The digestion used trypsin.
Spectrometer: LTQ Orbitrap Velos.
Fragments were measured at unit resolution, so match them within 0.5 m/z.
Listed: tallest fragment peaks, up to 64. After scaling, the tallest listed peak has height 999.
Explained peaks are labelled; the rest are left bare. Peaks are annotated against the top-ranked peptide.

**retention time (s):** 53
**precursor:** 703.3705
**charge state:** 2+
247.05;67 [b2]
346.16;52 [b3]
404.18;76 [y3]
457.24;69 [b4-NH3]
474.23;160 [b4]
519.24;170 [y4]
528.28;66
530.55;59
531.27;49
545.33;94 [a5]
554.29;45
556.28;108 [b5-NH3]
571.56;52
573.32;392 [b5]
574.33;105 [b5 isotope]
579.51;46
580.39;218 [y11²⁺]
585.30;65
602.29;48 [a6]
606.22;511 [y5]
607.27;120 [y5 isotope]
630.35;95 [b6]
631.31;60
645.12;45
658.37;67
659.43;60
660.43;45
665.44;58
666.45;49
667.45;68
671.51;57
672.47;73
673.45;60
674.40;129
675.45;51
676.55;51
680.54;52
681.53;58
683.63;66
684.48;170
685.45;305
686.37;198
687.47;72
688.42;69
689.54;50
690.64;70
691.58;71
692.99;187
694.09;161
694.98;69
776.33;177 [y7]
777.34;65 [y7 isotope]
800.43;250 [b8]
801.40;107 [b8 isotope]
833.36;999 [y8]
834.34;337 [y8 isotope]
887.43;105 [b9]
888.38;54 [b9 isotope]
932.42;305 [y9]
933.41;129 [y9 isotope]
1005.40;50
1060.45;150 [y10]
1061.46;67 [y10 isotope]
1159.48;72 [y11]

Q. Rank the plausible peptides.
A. FVVQVGAVSDQTR
Posterior probability: 99%

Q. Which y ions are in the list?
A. y3, y4, y5, y7, y8, y9, y10 and y11.

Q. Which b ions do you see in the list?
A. b2, b3, b4, b5, b6, b8 and b9.